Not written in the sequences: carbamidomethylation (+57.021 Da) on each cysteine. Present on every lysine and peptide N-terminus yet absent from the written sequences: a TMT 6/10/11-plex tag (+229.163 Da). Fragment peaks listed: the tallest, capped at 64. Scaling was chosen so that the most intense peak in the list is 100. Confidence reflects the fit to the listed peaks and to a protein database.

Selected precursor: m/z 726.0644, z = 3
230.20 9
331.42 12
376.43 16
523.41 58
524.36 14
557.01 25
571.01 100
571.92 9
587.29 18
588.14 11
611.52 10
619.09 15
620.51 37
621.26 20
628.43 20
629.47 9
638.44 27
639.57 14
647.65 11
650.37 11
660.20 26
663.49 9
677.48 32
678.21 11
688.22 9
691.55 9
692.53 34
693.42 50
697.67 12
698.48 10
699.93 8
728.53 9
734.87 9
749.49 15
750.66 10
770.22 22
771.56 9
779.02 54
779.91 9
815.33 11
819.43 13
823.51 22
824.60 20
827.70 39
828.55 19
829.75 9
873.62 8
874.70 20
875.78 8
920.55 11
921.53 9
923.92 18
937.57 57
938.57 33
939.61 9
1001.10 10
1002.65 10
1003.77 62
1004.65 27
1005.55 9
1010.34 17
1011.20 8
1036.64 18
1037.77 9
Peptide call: TPSLVFEHVNNADFK, 0.99
Explained intensity: 52%; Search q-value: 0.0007; Protein: non-specific serine/threonine protein kinase (PECAL_3P23730, A0A8J2SK69); Species: Pelagomonas calceolata; Observed mass: 2175.171 Da; Residues the ladder does not order: T1-L4, V5-E7, N11-A12
Ion assignments: y1 = 376.43, y2 = 523.41, y2 isotope = 524.36, b8(2+) = 571.01, y8(2+) = 587.29, b9-H2O(2+) = 611.52, b9(2+) = 620.51, b4 = 628.43, b4 isotope = 629.47, y3 = 638.44, y3 isotope = 639.57, b10(2+) = 677.48, b12(2+) = 770.22, y5 = 823.51, b13(2+) = 827.70, y6-NH3 = 920.55, y6 = 937.57, y6 isotope = 938.57, b7 = 1003.77, b7 isotope = 1004.65, y7 = 1036.64, y7 isotope = 1037.77

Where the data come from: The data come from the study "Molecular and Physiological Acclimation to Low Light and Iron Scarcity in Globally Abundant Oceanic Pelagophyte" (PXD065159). The sample was prepared from Pelagomonas calceolata. Digestion was done with trypsin. MS2 spectra: CID, acquired on LTQ Orbitrap Velos. The fragment scans are low resolution (about ±0.5 m/z).